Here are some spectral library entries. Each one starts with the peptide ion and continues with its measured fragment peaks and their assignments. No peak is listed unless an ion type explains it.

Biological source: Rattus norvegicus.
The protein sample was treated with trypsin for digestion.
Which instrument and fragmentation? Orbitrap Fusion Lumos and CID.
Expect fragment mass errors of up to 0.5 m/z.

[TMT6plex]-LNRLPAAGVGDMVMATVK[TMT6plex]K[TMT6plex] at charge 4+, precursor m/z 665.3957
376.27; 20 = y1
647.32; 100 = b11(2+)
733.45; 20 = y2
741.05; 18 = y9(2+)
762.48; 35 = b13(2+)
769.44; 43 = y10(2+)
863.74; 13 = b15(2+)
967.04; 14 = y15(2+)
Reliability: 99%

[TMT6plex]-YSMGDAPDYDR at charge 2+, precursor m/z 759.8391
365.20; 2 = a1
393.25; 6 = b1
453.22; 28 = y3
480.27; 3 = b2
568.22; 2 = y4
611.30; 4 = b3
648.31; 3 = y5-17
665.28; 4 = y5
668.31; 3 = b4
718.35; 2 = y6-18
719.33; 4 = y6-17
736.33; 96 = y6
737.36; 5 = y6 isotope
750.91; 8 = precursor-18(2+)
783.30; 100 = b5
784.12; 5 = b5 isotope
854.35; 16 = b6
908.35; 4 = y8
1039.45; 3 = y9
1066.48; 38 = b8
1067.54; 1 = b8 isotope
1126.47; 9 = y10
1229.57; 2 = b9
1344.63; 19 = b10
1345.64; 1 = b10 isotope
Reliability: 99%

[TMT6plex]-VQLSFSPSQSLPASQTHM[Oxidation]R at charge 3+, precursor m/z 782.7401
329.23; 6 = b1
382.16; 11 = y10(3+)
472.20; 30 = y8(2+)
528.89; 11 = y9(2+)
645.95; 23 = b10(2+)
657.44; 16 = b4
728.35; 17 = y13(2+)
751.20; 11 = b12(2+)
772.03; 10 = y14(2+)
775.23; 8 = y6
804.50; 19 = b5
891.48; 51 = b6
894.04; 9 = b15(2+)
943.44; 100 = y8
944.43; 13 = y8 isotope
1056.52; 7 = y9
1075.60; 7 = b8
1143.52; 6 = y10
1403.76; 11 = b11
1404.64; 6 = b11 isotope
Reliability: 99%

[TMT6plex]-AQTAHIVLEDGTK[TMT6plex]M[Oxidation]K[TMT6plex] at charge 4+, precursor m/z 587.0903
369.70; 95 = b5(2+)
376.34; 5 = y1
426.35; 59 = b6(2+)
475.87; 45 = b7(2+)
519.81; 52 = y5(2+)
532.29; 21 = b8(2+)
577.60; 39 = y6(2+)
601.35; 25 = b4
602.37; 12 = b4 isotope
641.87; 40 = y7(2+)
654.42; 27 = b10(2+)
698.28; 66 = y8(2+)
738.50; 21 = b5
748.11; 100 = y9(2+)
804.39; 33 = y10(2+)
Reliability: 99%